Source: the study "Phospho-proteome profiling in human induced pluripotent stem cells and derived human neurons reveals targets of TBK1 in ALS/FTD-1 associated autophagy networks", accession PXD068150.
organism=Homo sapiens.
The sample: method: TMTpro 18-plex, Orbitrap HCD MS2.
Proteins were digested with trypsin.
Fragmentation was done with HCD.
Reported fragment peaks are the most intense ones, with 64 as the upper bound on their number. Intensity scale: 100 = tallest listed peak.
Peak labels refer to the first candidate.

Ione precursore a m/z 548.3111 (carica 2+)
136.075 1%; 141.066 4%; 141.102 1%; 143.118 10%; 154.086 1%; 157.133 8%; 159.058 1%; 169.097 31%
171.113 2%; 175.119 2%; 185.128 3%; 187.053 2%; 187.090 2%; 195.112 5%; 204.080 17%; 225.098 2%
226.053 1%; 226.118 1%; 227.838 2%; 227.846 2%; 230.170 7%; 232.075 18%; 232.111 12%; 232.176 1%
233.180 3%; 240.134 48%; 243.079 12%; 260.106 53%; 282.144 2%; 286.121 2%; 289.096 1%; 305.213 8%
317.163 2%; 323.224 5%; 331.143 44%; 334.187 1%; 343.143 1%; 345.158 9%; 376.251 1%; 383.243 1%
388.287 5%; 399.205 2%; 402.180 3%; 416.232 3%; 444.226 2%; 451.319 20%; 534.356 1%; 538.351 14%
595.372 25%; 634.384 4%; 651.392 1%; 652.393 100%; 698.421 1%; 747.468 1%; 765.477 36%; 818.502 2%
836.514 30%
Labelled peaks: {"652.393": "y4", "260.106": "b2", "331.143": "b3", "765.477": "y5", "836.514": "y6", "595.372": "y3", "451.319": "y1", "232.075": "int(C(cam)A)", "204.080": "int(C(cam)A-CO)", "538.351": "y2", "232.111": "a2", "143.118": "int(LG-CO)", "345.158": "int(C(cam)AL)", "157.133": "int(AL-CO)", "305.213": "tag ion", "634.384": "y4-H2O", "185.128": "int(AL)", "416.232": "a4", "402.180": "int(C(cam)ALG)", "171.113": "int(LG)", "444.226": "b4", "818.502": "y6-H2O", "747.468": "y5-H2O", "383.243": "y5++"}
Peptide call: VC(cam)ALGGSK(tmtpro) 0.99
Modified residues: carbamidomethylation on C2 and a TMTpro tag on K8
Share of listed intensity explained: 73%
Bonds covered: 6 of 7
Source protein: WD repeat-containing protein 1 (WDR1, O75083)
Residues: 224-231
Precursor neutral mass: 1094.608 Da
Stretches of unproven order: V1-C2